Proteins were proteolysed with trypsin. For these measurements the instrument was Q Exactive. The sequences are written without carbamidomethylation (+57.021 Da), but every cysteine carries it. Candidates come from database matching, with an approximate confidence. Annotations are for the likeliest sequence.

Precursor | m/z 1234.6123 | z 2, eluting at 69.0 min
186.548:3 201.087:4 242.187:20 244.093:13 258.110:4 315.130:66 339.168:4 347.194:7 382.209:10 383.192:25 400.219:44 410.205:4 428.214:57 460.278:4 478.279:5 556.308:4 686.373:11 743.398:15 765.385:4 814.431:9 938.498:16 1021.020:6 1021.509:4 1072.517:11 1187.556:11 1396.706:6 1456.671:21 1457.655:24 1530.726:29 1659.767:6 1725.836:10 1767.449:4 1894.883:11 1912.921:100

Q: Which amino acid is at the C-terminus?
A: Lysine, K.

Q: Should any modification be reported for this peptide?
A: None.

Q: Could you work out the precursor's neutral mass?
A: 2467.210 Da = 2 × (m/z − 1.00728).

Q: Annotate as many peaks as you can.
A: 347.194 (y3 +AEK), 460.278 (y4 +I), 686.373 (y6 +PE), 743.398 (y7 +G), 814.431 (y8 +A), 1072.517 (y10 +EE), 1187.556 (y11 +D), 1530.726 (y14 +PFV), 1659.767 (y15 +E), 1912.921 (y18 +PGV), 1021.020 (y19++ +K), 244.093 (b3 +GGE), 315.130 (b4 +A), 428.214 (b5 +L), 556.308 (b6 +K), 938.498 (b10), 1396.706 (b14), 1725.836 (b17 +EEA), 410.205 (b5-H2O), 400.219 (a5), 201.087 (internal EA), 242.187 (internal LK), 258.110 (internal GEA), 383.192 (internal PGVE)

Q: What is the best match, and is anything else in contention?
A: GGEALKPGVEPFVDEEAGPEIAEK 0.99

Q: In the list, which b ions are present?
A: b3, b4, b5, b6, b10, b14 and b17.

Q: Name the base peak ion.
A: At m/z 1912.921 the ion is y18, which denotes the last 18 residues (PGVEPFVDEEAGPEIAEK), charge 1+.

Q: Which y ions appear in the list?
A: y3, y4, y6, y7, y8, y10, y11, y14, y15, y18 and y19.

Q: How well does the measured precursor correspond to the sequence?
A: Referenced to the computed m/z of 1234.6132, the error is -0.7 ppm.